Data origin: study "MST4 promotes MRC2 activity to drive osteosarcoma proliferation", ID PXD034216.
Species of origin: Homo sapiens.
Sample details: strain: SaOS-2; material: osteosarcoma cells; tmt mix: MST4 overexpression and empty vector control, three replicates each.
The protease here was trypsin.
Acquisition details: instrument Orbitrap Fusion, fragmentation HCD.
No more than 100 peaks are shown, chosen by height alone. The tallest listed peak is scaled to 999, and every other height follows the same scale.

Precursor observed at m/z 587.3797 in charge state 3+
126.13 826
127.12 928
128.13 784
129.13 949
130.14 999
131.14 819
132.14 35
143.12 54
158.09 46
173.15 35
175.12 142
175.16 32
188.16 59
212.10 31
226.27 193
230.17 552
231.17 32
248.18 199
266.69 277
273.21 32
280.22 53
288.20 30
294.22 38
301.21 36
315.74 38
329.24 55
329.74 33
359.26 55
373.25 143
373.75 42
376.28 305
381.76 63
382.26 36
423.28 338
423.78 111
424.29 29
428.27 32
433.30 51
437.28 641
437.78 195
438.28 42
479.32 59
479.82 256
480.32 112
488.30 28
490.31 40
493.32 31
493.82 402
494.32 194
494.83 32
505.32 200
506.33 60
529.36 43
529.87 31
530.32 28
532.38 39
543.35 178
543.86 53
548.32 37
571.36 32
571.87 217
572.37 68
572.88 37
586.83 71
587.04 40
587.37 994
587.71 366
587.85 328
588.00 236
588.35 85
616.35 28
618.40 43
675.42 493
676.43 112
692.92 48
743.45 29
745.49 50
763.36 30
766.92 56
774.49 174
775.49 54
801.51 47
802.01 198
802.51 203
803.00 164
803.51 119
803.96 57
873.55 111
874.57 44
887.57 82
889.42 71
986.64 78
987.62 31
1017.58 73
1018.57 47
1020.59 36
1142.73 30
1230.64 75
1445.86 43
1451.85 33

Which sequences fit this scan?
[+229.1629]-K[+229.1629]ASQLVGIEK[+229.1629]
Probability correct: 0.99

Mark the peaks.
126.13,reporter
127.12,reporter
128.13,reporter
129.13,reporter
130.14,reporter
131.14,reporter
132.14,reporter+i
230.17,whole tag
231.17,whole tag+i
294.22,b_1(2+)
373.25,b_3(2+)
373.75,b_3(2+)+i
376.28,y_1
428.27,b_4-H2O(2+)
437.28,b_4(2+)
437.78,b_4(2+)+i
438.28,b_4(2+)+2i
493.82,b_5(2+)
494.32,b_5(2+)+i
505.32,y_2
543.35,b_6(2+)
571.87,b_7(2+)
572.37,b_7(2+)+i
618.40,y_3
675.42,y_4
676.43,y_4+i
692.92,b_9(2+)
745.49,b_3
774.49,y_5
873.55,b_4
887.57,y_6
986.64,b_5
1142.73,b_7

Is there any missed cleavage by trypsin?
1; cleavage was missed after K1.

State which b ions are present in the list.
b1, b3, b4, b5, b6, b7 and b9.